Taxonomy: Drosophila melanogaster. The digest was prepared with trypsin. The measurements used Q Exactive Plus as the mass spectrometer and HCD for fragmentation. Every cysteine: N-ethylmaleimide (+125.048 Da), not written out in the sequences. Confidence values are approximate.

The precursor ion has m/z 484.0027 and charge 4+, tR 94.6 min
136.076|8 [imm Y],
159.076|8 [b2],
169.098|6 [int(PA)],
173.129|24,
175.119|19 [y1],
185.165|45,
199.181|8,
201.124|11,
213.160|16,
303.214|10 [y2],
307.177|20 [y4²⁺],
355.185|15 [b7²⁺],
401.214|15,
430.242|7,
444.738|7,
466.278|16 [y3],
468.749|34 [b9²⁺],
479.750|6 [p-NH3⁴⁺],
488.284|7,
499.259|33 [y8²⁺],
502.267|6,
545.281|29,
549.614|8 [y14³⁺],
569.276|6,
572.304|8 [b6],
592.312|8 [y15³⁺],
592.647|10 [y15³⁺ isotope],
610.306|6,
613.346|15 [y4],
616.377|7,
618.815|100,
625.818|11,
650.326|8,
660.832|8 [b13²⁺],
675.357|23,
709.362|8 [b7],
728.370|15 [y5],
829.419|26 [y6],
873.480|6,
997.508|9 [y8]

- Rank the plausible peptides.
  SAKDVAHLNPATDFYKR
Reliability: almost certain, 99%

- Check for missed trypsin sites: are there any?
  2, C-terminal to K3 and K16.

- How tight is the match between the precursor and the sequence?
  The theoretical value, m/z 484.0036, yields a relative error of -1.9 ppm.

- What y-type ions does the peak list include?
  y1, y2, y3, y4, y5, y6, y8, y14 and y15.